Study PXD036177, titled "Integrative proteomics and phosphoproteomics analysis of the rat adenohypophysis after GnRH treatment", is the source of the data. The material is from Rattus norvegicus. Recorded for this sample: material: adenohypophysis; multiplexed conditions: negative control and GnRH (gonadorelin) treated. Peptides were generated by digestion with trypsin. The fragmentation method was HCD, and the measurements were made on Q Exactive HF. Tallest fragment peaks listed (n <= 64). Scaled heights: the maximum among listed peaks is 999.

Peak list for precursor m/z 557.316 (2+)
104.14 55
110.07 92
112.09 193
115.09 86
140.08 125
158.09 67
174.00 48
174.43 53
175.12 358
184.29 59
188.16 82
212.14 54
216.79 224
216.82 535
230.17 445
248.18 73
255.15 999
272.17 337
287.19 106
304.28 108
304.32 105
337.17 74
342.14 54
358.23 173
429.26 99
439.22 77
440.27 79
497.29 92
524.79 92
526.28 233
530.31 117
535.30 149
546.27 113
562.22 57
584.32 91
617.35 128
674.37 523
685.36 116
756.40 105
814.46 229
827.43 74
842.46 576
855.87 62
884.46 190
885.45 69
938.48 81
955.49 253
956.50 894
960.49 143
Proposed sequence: [TMT6plex]-GAATSGPAPR
Est. probability: 99%
Modifications: a TMT 6/10/11-plex tag on the N-terminus
Molecular formula: C44[13C]4H81N14[15N]O15
Cleavages seen: 8 of 9
Residues the ladder does not order: P7-A8
Peak identities:
175.12 y1
272.17 y2
440.27 y4
497.29 y5
584.32 y6
685.36 y7
756.40 y8
827.43 y9
287.19 b1
358.23 b2
429.26 b3
530.31 b4
617.35 b5
674.37 b6
842.46 b8
158.09 y1-NH3
255.15 y2-NH3
814.46 a8
112.09 imm. R-NH3
230.17 whole tag